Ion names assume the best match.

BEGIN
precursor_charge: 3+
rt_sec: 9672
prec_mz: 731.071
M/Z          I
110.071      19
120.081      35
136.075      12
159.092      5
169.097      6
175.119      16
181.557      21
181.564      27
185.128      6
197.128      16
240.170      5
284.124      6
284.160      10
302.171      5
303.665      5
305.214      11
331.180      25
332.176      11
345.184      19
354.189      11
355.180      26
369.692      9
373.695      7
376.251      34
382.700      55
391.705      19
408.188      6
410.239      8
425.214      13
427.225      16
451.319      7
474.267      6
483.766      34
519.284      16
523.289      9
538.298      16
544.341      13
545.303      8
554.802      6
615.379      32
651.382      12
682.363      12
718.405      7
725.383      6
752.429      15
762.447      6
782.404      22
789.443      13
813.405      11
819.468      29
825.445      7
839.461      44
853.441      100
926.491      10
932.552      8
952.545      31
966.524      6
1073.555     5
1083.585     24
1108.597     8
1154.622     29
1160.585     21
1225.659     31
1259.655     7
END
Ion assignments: H immonium (110.071), F immonium (120.081), y1 (175.119), whole tag (305.214), b1 (376.251), y4 (474.267), b3 (544.341), y5 (545.303), b4 (615.379), y6 (682.363), b5 (762.447), y7 (813.405), b6 (819.468), y8 (926.491), b7 (932.552), y9 (1073.555), y10 (1160.585), y11 (1259.655)
Call: (tmtpro)-APAAFGLVSFLMHAGLER (confidence 0.99)
Mods: a TMTpro tag on the N-terminus
Chemical formula: C95[13C]7H160N24[15N]2O25S
Share of listed intensity explained: 26%
Bond coverage: 14 of 17
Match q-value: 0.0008
Protein match: Zinc transporter ZIP9 (SLC39A9, Q9NUM3)
Measured neutral mass: 2190.191 Da
Order not shown by the fragments: P2-A3, G15-E17
Probably co-isolated: (tmtpro)-AM(ox)TTGAIAAMLSTILYSR, charge 3, m/z 731.06; its peaks: y3 (425.214), b2 (523.289), y4 (538.298), y5 (651.382), b4 (725.383), y6 (752.429), b5 (782.404), y7 (839.461), b6 (853.441), y8 (952.545), b7 (966.524), y9 (1083.585), b9 (1108.597), y10 (1154.622), y11 (1225.659)

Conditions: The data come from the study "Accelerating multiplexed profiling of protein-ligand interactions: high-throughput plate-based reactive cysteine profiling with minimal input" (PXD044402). Organism: Homo sapiens. Conditions of this sample: strain: HEK293T; material: cell lysate; extract: DBIA-labelled cysteine peptides, streptavidin enrichment. Peptides were generated by digestion with trypsin. Spectra were acquired by HCD fragmentation; the instrument was Orbitrap Eclipse.